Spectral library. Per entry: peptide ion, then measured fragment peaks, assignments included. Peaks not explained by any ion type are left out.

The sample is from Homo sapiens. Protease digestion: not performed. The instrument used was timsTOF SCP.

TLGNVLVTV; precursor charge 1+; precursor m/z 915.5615
598.3570; I=100 "b6"
485.2740; I=100 "b5"
697.4270; I=83 "b7"
581.3320; I=75 "b6-NH3"
680.3990; I=75 "b7-NH3"
580.3480; I=44 "b6-H2O"
468.2470; I=41 "b5-NH3"
679.4140; I=36 "b7-H2O"
386.2070; I=33 "b4"
457.2790; I=29 "a5"
570.3620; I=28 "a6"
669.4310; I=28 "a7"
467.2640; I=27 "b5-H2O"
798.4760; I=26 "b8"
384.2270; I=23 "LGNV internal"
271.1420; I=9 "GNV internal"
413.2770; I=9 "y4-H2O"
327.2080; I=8 "NVL internal"
897.5370; I=7 "parent-H2O"
314.2110; I=5 "LVT internal"
770.4780; I=5 "a8"
701.4210; I=5 "y7"
Estimated probability: 99%

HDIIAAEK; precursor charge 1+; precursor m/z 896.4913
621.3370; I=100 "b6"
750.3810; I=75 "b7"
550.3010; I=49 "b5"
366.1760; I=39 "b3"
644.3950; I=28 "y6"
418.2310; I=16 "y4"
400.2210; I=15 "y4-H2O"
Estimated probability: 99%

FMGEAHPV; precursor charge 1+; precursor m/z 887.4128
673.2780; I=100 "b6"
645.2830; I=55 "a6"
609.3050; I=9 "y6"
536.2200; I=9 "b5"
352.1990; I=7 "y3"
423.2280; I=5 "y4"
465.1900; I=5 "b4"
655.2730; I=4 "b6-H2O"
Estimated probability: 99%

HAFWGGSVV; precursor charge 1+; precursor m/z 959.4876
656.3100; I=100 "b6"
842.3950; I=77 "b8"
542.2510; I=66 "b4"
599.2760; I=64 "b5"
941.4700; I=53 "parent-H2O"
824.3920; I=48 "b8-H2O"
514.2580; I=47 "a4"
356.1730; I=45 "b3"
751.3790; I=43 "y7"
814.3950; I=42 "a8"
743.3200; I=34 "b7"
725.3160; I=29 "b7-H2O"
604.3130; I=23 "y6"
822.4100; I=18 "y8"
628.3040; I=18 "a6"
524.2360; I=12 "b4-H2O"
334.1610; I=12 "FW internal"
462.2180; I=11 "AFWG internal"
418.2330; I=11 "y5"
Estimated probability: 99%

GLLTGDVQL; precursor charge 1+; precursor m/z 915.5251
628.3670; I=100 "a7"
656.3630; I=88 "b7"
557.2940; I=87 "b6"
385.2370; I=64 "b4"
539.2850; I=63 "b6-H2O"
387.1890; I=60 "LTGD internal"
784.4250; I=48 "b8"
614.3220; I=41 "y6-H2O"
638.3470; I=40 "b7-H2O"
632.3340; I=38 "y6"
373.1750; I=33 "TGDV internal"
513.2750; I=25 "y5-H2O"
529.3020; I=23 "a6"
745.4140; I=22 "y7"
400.1850; I=22 "GDVQ internal"
456.2340; I=20 "y4-H2O"
260.1640; I=20 "y2"
284.1960; I=19 "b3"
531.2760; I=18 "y5"
272.1270; I=18 "GDV internal"
242.1500; I=17 "y2-H2O"
442.2660; I=17 "b5"
274.1060; I=15 "TGD internal"
424.2630; I=15 "b5-H2O"
897.5020; I=13 "parent-H2O"
766.4100; I=13 "b8-H2O"
728.3970; I=12 "y7-NH3"
Estimated probability: 99%

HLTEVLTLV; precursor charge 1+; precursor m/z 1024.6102
580.3100; I=100 "b5"
693.3990; I=87 "b6"
794.4410; I=51 "b7"
776.4300; I=49 "b7-H2O"
481.2420; I=43 "b4"
665.3990; I=28 "a6"
552.3180; I=25 "a5"
889.5210; I=23 "b8-H2O"
907.5230; I=22 "b8"
1006.6090; I=19 "parent-H2O"
463.2360; I=15 "b4-H2O"
675.3860; I=13 "b6-H2O"
562.3010; I=13 "b5-H2O"
251.1510; I=10 "b2"
352.2020; I=10 "b3"
453.2500; I=6 "a4"
330.1690; I=5 "TEV internal"
427.2930; I=3 "y4-H2O"
231.0990; I=3 "TE internal"
344.1850; I=3 "LTE internal"
879.5360; I=3 "a8"
Estimated probability: 99%